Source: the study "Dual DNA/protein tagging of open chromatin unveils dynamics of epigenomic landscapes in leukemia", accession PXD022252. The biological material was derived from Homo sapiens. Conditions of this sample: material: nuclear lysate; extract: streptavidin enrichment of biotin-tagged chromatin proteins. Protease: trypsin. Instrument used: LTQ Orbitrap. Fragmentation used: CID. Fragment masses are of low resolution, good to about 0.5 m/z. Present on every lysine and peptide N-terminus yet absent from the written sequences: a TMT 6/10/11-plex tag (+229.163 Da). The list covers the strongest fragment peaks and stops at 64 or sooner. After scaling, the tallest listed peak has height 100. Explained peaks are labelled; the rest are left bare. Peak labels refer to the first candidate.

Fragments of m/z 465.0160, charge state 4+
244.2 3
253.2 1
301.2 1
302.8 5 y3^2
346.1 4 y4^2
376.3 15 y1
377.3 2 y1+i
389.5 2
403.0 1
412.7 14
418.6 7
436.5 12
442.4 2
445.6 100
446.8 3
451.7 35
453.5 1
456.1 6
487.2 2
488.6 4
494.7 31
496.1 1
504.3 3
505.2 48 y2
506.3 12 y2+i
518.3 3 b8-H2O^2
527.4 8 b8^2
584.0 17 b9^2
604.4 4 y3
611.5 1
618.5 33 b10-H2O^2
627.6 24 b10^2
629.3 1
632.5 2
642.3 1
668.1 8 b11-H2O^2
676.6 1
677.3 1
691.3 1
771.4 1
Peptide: HEQGLSTALSVEK
Estimated confidence: 0.99
Precursor mass error: -3.2 ppm; Bonds covered: 5 of 12; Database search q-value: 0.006; Source protein: Splicing factor 45 (RBM17, Q96I25); Residues: 257-269; Protein's organism: Homo sapiens; Neutral mass: 1856.035 Da